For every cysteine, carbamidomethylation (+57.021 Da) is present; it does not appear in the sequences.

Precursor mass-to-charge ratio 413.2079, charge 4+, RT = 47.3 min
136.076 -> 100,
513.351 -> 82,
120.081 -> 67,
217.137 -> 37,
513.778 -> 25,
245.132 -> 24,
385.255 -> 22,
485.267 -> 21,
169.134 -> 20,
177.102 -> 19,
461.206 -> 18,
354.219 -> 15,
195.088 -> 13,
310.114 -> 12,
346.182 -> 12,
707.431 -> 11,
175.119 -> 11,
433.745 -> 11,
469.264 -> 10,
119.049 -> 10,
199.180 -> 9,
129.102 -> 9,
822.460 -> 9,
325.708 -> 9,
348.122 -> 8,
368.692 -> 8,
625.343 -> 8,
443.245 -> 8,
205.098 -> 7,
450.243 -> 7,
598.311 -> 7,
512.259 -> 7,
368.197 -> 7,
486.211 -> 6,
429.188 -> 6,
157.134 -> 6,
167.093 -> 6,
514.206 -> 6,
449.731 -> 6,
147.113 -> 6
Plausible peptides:
- IMTDYGFDGHPLRK [secure, 99%]
PTMs: none; Formula: C74H112N20O21S; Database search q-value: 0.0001; Measured neutral mass: 1648.802 Da; Order taken from the database: I1-M2, P11-R13
Ions assigned: 147.113 y1 | 513.351 y4 | 325.708 y5 2+ | 707.431 y6 | 354.219 y6 2+ | 822.460 y7 | 485.267 y8 2+ | 513.778 y9 2+ | 245.132 b2 | 346.182 b3 | 461.206 b4 | 129.102 y1-H2O | 217.137 a2 | 167.093 int(GH-CO) | 177.102 int(GF-CO) | 195.088 int(GH) | 205.098 int(GF) | 310.114 int(DGH) | 348.122 int(MTD) | 120.081 Imm-F | 136.076 Imm-Y

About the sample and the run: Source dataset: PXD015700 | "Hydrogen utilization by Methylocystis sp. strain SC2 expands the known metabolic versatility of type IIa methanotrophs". Species of origin: Methylocystis hydrogenophila. Conditions of this sample: strain: SC2; material: cells. Proteins were proteolysed with trypsin. The data come from Q Exactive.